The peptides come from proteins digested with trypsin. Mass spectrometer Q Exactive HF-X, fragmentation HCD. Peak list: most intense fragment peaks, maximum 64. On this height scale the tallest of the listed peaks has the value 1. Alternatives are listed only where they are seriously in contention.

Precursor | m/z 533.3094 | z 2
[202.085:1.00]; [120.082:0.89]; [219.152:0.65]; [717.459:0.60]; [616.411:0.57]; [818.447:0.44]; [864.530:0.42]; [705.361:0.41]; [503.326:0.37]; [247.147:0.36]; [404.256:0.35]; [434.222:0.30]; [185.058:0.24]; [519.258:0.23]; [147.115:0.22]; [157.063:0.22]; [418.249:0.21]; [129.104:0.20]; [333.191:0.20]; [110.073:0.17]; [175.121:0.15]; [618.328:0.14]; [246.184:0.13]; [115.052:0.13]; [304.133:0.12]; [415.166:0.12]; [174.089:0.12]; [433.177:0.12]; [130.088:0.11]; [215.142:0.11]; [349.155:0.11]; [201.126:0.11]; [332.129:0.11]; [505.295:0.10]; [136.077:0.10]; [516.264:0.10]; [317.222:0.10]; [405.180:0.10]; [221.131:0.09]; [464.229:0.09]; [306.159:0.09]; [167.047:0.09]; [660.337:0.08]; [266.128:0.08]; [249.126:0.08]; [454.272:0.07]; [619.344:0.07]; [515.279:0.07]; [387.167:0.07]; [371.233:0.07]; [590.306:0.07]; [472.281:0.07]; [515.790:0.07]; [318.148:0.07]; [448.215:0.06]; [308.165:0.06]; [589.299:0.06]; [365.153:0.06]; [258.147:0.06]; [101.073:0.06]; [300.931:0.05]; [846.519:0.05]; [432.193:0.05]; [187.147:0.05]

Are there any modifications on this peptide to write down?
Nope.

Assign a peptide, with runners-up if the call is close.
SNFTLVSAVK
Confidence: 0.99
Not ruled out: none found

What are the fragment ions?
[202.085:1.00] b2; [120.082:0.89] imm. F; [219.152:0.65] n/a; [717.459:0.60] y7; [616.411:0.57] y6; [818.447:0.44] n/a; [864.530:0.42] y8; [705.361:0.41] n/a; [503.326:0.37] y5; [247.147:0.36] n/a; [404.256:0.35] y4; [434.222:0.30] n/a; [185.058:0.24] b2-NH3; [519.258:0.23] n/a; [147.115:0.22] y1; [157.063:0.22] n/a; [418.249:0.21] n/a; [129.104:0.20] y1-H2O; [333.191:0.20] n/a; [110.073:0.17] n/a; [175.121:0.15] n/a; [618.328:0.14] n/a; [246.184:0.13] y2; [115.052:0.13] n/a; [304.133:0.12] n/a; [415.166:0.12] n/a; [174.089:0.12] a2; [433.177:0.12] b4-NH3; [130.088:0.11] y1-NH3; [215.142:0.11] TL internal; [349.155:0.11] b3; [201.126:0.11] n/a; [332.129:0.11] b3-NH3; [505.295:0.10] n/a; [136.077:0.10] n/a; [516.264:0.10] n/a; [317.222:0.10] y3; [405.180:0.10] n/a; [221.131:0.09] FT-CO internal; [464.229:0.09] n/a; [306.159:0.09] n/a; [167.047:0.09] n/a; [660.337:0.08] n/a; [266.128:0.08] n/a; [249.126:0.08] FT internal; [454.272:0.07] n/a; [619.344:0.07] n/a; [515.279:0.07] n/a; [387.167:0.07] n/a; [371.233:0.07] LVSA internal; [590.306:0.07] n/a; [472.281:0.07] n/a; [515.790:0.07] n/a; [318.148:0.07] n/a; [448.215:0.06] n/a; [308.165:0.06] n/a; [589.299:0.06] n/a; [365.153:0.06] n/a; [258.147:0.06] VSA internal; [101.073:0.06] n/a; [300.931:0.05] n/a; [846.519:0.05] y8-H2O; [432.193:0.05] b4-H2O; [187.147:0.05] TL-CO internal
Probable second peptide in the scan: FVLSVADTGR (2+), giving y1 175.12, b2 247.15, y3 333.19, y5 519.26, y6 618.33, y7 705.36, y8 818.45